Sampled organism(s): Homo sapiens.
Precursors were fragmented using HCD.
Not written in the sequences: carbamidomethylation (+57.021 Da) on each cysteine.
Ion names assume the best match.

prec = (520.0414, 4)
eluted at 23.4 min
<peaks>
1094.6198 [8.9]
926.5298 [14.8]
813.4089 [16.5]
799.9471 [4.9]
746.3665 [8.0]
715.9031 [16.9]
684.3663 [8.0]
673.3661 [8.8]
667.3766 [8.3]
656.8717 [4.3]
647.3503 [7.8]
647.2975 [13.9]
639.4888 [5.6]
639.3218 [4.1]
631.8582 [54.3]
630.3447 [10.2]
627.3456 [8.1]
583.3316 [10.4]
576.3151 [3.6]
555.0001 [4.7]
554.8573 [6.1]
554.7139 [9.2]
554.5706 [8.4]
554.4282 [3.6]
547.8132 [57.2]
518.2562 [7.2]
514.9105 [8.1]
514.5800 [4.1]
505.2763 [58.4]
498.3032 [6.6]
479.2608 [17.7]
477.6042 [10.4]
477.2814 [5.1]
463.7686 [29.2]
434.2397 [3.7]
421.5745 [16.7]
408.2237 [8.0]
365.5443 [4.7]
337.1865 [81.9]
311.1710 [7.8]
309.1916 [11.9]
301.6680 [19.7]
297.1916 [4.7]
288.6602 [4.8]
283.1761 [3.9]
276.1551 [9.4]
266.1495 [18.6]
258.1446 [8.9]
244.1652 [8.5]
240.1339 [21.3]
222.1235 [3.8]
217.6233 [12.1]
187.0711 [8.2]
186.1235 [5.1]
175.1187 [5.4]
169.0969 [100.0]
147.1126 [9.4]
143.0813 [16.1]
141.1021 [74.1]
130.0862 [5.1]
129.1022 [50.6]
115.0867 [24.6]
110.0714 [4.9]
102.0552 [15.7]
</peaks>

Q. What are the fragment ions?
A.
mz,ion
147.1126,y1+ +K
276.1551,y2+ +E
630.3447,y5+ +PKE
926.5298,y8+ +PAK
463.7686,y8++
1094.6198,y10+ +PA
547.8132,y10++
365.5443,y10+++
583.3316,y11++ +A
631.8582,y12++ +P
421.5745,y12+++
667.3766,y13++ +A
715.9031,y14++ +P
477.6042,y14+++
799.9471,y16++ +PA
143.0813,b2+ +AA
240.1339,b3+ +P
311.1710,b4+ +A
408.2237,b5+ +P
479.2608,b6+ +A
576.3151,b7+ +P
647.3503,b8+ +A
129.1022,y1-H2O+
130.0862,y1-NH3+
258.1446,y2-H2O+
222.1235,b3-H2O+
115.0867,a2+
283.1761,a4+
266.1495,int PAP
297.1916,int PAK
337.1865,int APAP
434.2397,int PAPAP
505.2763,int PAPAPA
102.0552,imm(E)

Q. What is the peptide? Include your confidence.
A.
* AAPAPAPAPAPAPAPAKPKEEK (99%)
Another precursor seems to contribute: VRELEGEVENEQK, 3+, precursor 520.26. Ions: b4+ 498.3032, y4+ 518.2562, b5+ 627.3456, y5+ 647.2975, b6+ 684.3663, y6+ 746.3665, b7+ 813.4089